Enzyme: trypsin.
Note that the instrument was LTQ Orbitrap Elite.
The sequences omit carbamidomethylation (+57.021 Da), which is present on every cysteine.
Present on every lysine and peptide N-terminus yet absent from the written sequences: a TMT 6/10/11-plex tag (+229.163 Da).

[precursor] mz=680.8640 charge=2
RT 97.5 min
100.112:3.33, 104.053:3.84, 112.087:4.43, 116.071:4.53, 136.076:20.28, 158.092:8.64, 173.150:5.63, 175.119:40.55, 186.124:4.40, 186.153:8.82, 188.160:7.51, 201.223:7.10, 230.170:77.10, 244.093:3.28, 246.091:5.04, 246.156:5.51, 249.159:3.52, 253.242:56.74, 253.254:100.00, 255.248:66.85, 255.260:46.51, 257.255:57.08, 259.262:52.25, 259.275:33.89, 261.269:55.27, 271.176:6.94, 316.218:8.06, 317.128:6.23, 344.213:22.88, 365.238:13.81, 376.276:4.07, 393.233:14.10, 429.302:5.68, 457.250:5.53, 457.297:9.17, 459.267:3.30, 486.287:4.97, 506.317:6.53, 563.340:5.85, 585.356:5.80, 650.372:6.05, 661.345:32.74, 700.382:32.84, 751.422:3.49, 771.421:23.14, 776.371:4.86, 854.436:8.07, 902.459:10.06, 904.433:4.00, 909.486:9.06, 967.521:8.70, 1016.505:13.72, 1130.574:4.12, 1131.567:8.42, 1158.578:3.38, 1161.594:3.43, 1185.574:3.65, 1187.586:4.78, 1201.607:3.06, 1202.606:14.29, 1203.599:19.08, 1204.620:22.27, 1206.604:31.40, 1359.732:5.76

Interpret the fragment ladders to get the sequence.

Converting the precursor at m/z 680.8640 (2+) to neutral mass gives 1359.713 Da.

y ions, from the C-terminus, starting at water plus a proton (19.018):
y1 175.119: +156.101 = R
y2 246.156: +71.037 = A
y4 459.267: +213.111 = possibly G + R, or N + V
y6 661.345: +202.078 = possibly A + M, or D + S, or T + T
y7 776.371: +115.026 = D
y8 904.433: +128.062 = Q
Spacing between the final y ion and MH+: 456.29 = possibly A + R, or L/I + N, or Q + V, after taking off the terminal +229.16

In the b series, reading runs from the N-terminus and begins at a proton (1.007):
b1 344.213: +343.206 = N with the terminal +229.16
b2 457.297: +113.084 = L/I
b3 585.356: +128.059 = Q
b4 700.382: +115.026 = D
b5 771.421: +71.039 = A
b6 902.459: +131.038 = M
b7 1016.505: +114.046 = N
What remains between the final b ion and the whole peptide (MH+, less water)? 326.21 = residues left unassigned

Between the cleavages of b 1016.505 and y 246.156, by the precursor mass: 99.07 = V

Matched to NLQDAMNVAR, 1359.713 Da calc. Caveat: nothing in these steps tells L from I.

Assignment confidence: 0.99
What each peak is:
104.053	imm. M
112.087	imm. R-NH3
158.092	y(1)-NH3
175.119	y(1)
230.170	intact tag
246.156	y(2)
316.218	a(1)
317.128	internal-AMN
344.213	b(1)
429.302	a(2)
457.297	b(2)
459.267	y(4)
585.356	b(3)
661.345	y(6)
700.382	b(4)
771.421	b(5)
776.371	y(7)
902.459	b(6)
904.433	y(8)
1016.505	b(7)